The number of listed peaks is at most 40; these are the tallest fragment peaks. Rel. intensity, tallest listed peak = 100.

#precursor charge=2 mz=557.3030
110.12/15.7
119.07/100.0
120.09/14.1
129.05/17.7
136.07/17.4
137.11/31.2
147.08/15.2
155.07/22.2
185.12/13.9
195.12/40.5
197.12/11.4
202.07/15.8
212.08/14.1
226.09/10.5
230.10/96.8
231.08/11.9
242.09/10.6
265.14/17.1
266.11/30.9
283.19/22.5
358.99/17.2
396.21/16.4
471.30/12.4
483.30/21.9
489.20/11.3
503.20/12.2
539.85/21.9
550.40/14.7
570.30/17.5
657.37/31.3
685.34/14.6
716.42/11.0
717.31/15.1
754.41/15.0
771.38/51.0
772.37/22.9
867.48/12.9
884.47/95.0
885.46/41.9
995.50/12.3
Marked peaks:
* 155.07 = y1 +K[Label:13C(6)15N(2)]
* 283.19 = y2 +Q
* 396.21 = y3 +L
* 483.30 = y4 +S
* 570.30 = y5 +S
* 657.37 = y6 +S
* 771.38 = y7 +N
* 884.47 = y8 +L
* 230.10 = b2 +TQ
* 137.11 = y1-H2O
* 265.14 = y2-H2O
* 266.11 = y2-NH3
* 754.41 = y7-NH3
* 867.48 = y8-NH3
* 995.50 = y9-NH3
* 212.08 = b2-H2O
* 202.07 = a2
* 772.37 = y7 isotope
* 885.46 = y8 isotope
Peptide candidates:
* TQLNSSSLQK[Label:13C(6)15N(2)] | 99%
PTMs: a heavy SILAC label on K10
Monoisotopic mass: 1112.5917 Da
Error: -0.2 ppm
Matched intensity: 59%
Organism: Homo sapiens

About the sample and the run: The biological source of the sample is Homo sapiens. Acquisition instrument: Orbitrap Fusion. Low-resolution MS/MS; allow 0.5 m/z on fragment masses.